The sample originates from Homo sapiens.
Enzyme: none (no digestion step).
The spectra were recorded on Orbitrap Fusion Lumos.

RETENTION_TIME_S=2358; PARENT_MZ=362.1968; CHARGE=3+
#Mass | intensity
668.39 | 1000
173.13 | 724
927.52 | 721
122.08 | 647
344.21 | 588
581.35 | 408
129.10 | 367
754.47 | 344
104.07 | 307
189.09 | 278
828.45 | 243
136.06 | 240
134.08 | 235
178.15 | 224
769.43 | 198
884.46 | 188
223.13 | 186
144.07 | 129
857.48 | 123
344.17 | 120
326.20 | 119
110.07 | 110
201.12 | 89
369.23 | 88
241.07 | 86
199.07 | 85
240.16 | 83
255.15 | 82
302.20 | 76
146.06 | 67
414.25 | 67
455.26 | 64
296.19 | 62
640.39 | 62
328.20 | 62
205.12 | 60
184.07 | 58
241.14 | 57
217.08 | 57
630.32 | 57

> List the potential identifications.
1) SLDTSGLRHV (0.99)

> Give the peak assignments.
ion	m/z
imm. H	110.07
a2	173.13
b2	201.12
y2	255.15
internal-SGLR	414.25
y5	581.35
y6	668.39
y7	769.43
y8	884.46

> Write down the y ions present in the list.
y2, y5, y6, y7 and y8.